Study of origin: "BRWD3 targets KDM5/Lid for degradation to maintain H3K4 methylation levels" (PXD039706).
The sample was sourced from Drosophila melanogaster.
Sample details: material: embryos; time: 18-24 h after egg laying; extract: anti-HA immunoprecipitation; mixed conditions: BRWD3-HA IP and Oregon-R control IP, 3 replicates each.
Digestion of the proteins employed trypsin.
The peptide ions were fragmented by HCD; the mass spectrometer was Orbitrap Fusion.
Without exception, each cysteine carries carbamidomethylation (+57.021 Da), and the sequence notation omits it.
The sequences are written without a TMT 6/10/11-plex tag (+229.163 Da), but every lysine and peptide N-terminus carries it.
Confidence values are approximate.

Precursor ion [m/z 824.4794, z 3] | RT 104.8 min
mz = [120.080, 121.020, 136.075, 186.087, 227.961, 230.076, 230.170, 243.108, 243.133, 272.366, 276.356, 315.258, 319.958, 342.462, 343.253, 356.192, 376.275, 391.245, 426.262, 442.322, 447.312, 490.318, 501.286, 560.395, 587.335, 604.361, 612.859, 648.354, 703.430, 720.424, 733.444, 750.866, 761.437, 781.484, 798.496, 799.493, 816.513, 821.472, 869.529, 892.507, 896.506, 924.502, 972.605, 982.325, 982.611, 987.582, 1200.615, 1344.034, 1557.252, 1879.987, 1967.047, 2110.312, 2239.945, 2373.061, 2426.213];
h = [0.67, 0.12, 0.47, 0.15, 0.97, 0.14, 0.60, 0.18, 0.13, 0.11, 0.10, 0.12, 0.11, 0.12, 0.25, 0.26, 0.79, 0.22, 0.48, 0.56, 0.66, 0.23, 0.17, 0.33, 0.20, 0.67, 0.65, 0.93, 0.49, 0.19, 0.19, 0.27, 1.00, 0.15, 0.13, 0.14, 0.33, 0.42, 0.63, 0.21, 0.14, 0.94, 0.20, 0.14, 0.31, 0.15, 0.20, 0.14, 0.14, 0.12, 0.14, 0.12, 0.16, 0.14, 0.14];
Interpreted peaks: 230.17 tag ion | 243.11 internal GNA | 315.26 a1+ | 343.25 b1+ | 356.19 internal ALGN | 376.28 y1+ | 442.32 b2+ | 447.31 y2+ | 560.40 y3+ | 720.42 y4+ | 798.50 b6+ | 821.47 y5+ | 869.53 b7+ | 892.51 y6+ | 982.61 b8+ | 987.58 y7-H2O+
Best candidate: IVPTGTALGNALELATCLAK
Confidence: 99%
Next best: -
PTMs: only the fixed ones
Elemental formula: C104[13C]8H193N25[15N]2O32S
Bonds covered: 11 of 19
Measured neutral mass: 2470.416 Da
Order taken from the database: P3-T6, G9-L14